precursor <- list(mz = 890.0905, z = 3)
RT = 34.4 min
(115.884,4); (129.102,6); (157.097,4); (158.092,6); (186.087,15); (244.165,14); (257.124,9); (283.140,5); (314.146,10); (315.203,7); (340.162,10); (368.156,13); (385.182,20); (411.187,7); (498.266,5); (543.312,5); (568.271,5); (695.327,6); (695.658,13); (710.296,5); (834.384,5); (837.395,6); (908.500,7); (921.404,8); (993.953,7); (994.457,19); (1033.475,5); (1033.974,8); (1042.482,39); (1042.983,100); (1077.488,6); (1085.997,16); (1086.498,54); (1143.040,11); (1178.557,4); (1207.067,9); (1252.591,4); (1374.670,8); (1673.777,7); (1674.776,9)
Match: NAAGAISPPSEPSDAITC[Carbamidomethyl]RDDVEAPK
Estimated confidence: 90%
Modified residues: carbamidomethylation on C18; Calculated monoisotopic mass: 2667.2446 Da; Matched intensity: 46%; Cleavages seen: 12 of 25; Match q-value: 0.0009; Taxon: Homo sapiens; Stretches of unproven order: N1-A2, P9-E11, P12-D14, A15-D21, V22-E23, P25-K26
Ion assignments: 129.10 (y1-H2O+), 158.09 (a2+), 186.09 (b2+), 244.17 (y2+), 257.12 (b3+), 314.15 (b4+), 315.20 (y3+), 368.16 (b5-NH3+), 385.18 (b5+), 411.19 (internal PPSE), 498.27 (b6+), 543.31 (y5+), 568.27 (b7-NH3+), 837.40 (y15++), 993.95 (y18++), 1033.48 (y19-H2O++), 1033.97 (y19-NH3++), 1042.48 (y19++), 1077.49 (y20-NH3++), 1086.00 (y20++), 1374.67 (y12+), 1673.78 (y15+), 1674.78 (y15+ iso1)

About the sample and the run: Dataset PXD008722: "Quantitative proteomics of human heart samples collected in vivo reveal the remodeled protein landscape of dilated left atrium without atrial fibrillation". Origin (species): Homo sapiens. Sample conditions: material: right atrium biopsy; clinical group: mitral valve regurgitation; fraction: 6. Digestion was done with trypsin. Acquisition details: instrument Q Exactive, fragmentation HCD.